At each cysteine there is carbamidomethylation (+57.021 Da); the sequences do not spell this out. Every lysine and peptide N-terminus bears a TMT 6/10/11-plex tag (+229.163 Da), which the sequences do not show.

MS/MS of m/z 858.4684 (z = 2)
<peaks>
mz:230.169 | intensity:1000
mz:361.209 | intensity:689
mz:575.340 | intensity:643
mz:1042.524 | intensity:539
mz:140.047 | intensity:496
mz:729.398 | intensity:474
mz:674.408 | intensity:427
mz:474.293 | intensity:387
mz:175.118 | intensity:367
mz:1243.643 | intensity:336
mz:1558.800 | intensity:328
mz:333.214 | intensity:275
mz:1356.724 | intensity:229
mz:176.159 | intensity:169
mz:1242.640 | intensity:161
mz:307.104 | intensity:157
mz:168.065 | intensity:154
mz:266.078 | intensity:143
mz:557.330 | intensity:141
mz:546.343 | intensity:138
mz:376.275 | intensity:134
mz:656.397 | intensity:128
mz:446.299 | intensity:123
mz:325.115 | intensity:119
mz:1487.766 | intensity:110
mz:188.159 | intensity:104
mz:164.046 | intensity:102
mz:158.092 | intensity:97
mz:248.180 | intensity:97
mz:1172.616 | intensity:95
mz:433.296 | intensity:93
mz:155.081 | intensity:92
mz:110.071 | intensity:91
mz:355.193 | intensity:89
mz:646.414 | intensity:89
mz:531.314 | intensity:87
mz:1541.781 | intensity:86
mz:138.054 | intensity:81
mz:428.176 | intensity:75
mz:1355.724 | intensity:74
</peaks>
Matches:
1) MITVPTDNAAVQAR - 99%
Mods: only the fixed ones
Theoretical neutral mass: 1714.9239 Da
Explained intensity: 66%
Bonds covered: 8 of 13
Explained peaks: 158.092 -> y1-NH3, 175.118 -> y1, 230.169 -> whole tag, 333.214 -> a1, 361.209 -> b1, 428.176 -> PTDN internal, 446.299 -> a2, 474.293 -> b2, 557.330 -> b3-H2O, 575.340 -> b3, 646.414 -> a4, 656.397 -> b4-H2O, 674.408 -> b4, 729.398 -> y7, 1042.524 -> y10, 1172.616 -> b9, 1242.640 -> y12, 1243.643 -> b10, 1355.724 -> y13

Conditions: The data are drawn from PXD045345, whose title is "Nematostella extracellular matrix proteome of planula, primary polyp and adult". The material is from Nematostella vectensis. Experimental condition: material: decellularized mesoglea (extracellular matrix). Proteins were proteolysed with trypsin. Mass spectrometer used: Q Exactive.